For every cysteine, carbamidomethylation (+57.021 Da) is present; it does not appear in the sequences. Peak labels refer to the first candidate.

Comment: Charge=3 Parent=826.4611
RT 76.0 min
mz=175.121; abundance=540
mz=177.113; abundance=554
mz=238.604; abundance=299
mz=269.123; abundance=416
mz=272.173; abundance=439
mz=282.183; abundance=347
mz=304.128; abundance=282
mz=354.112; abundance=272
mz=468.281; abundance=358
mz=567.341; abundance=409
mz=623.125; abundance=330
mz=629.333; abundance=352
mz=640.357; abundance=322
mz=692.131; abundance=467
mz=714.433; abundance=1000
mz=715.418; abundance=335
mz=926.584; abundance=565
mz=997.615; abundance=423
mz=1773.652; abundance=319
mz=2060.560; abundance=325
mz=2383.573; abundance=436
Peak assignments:
y1 +R: 175.121
y7: 714.433
y9 +VI: 926.584
y10 +A: 997.615
b5: 468.281
b6 +V: 567.341
PNG internal: 269.123
PLA internal: 282.183
Best match: VSPLAVQMIMPNGAAAVIGLQLGAR, probability 0.90
Modified residues: none | Mass error: -1.7 ppm | Backbone bonds with an ion: 6 of 24 | Protein match: 3-oxoacyl-[acyl-carrier-protein] synthase 1 (kasA, P9WQD9) | Protein positions: 137-161 | Measured neutral mass: 2476.361 Da | Order not fixed by the main ion series: V1-A5, Q7-A15, V17-I18, G19-A24

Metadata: Species of origin: Mycobacterium tuberculosis. Proteogenomic and multi-omics characterisation of Mycobacterium tuberculosis strain RUS_B0, a representative of the Beijing B0/W148 cluster, compared with reference strain H37Rv. Label-free proteomics of cultured cells was combined with genome and RNA-seq data to find expression differences, correct gene start sites and identify new genes; the H37Rv proteome came from a separate dataset. Experimental condition: material: cells; medium: Middlebrook 7H9 with OADC; extract: whole-cell lysate, in-gel trypsin digest. Proteins were digested with trypsin. Data acquired on Q Exactive.